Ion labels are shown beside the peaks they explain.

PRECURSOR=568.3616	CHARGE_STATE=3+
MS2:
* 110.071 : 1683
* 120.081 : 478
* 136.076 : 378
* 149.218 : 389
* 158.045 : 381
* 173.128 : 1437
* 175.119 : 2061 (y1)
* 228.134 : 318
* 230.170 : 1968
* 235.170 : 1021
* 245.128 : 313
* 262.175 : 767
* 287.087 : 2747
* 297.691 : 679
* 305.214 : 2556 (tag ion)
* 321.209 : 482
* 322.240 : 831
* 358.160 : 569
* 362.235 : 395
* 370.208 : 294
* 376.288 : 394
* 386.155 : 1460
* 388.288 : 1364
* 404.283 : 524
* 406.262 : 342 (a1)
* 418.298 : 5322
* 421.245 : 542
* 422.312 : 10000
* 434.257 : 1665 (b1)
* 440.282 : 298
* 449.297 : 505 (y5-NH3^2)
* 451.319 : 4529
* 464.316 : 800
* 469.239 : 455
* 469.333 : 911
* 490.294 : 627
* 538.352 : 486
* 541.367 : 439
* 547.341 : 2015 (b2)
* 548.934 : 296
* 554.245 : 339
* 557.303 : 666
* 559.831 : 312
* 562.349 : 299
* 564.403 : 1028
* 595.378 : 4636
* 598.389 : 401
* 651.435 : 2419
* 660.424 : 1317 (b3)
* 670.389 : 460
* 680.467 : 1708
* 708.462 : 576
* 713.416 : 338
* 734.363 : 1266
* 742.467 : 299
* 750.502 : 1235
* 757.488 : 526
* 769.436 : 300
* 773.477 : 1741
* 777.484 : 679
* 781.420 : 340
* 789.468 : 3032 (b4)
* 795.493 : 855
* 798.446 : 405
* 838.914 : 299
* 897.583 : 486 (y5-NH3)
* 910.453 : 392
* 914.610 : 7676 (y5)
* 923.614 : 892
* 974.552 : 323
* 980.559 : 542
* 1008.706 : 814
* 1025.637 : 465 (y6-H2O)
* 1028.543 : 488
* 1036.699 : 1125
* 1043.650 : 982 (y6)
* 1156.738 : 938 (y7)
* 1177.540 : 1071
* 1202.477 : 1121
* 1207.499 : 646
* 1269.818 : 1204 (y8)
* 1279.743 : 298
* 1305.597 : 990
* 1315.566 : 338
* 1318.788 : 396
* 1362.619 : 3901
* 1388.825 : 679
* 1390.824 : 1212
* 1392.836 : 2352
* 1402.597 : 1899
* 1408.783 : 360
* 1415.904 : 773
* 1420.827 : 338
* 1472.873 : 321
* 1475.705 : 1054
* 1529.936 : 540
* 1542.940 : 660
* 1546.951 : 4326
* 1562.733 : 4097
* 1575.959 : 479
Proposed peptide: [+304.2071]-EIIEPPK[+304.2071]IR - confident, 98%
Calculated monoisotopic mass: 1702.0638 Da
Mass error: -0.5 ppm
Share of listed intensity explained: 21%
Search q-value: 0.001
Protein's organism: Mus musculus

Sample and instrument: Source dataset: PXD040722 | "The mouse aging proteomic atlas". The sample was sourced from Mus musculus. The sample: strain: C57BL/6J; genotype: wild type; mixed in run: ages 6, 15, 24 and 30 months. Protease used: trypsin. The measurements were made on Orbitrap Fusion Lumos.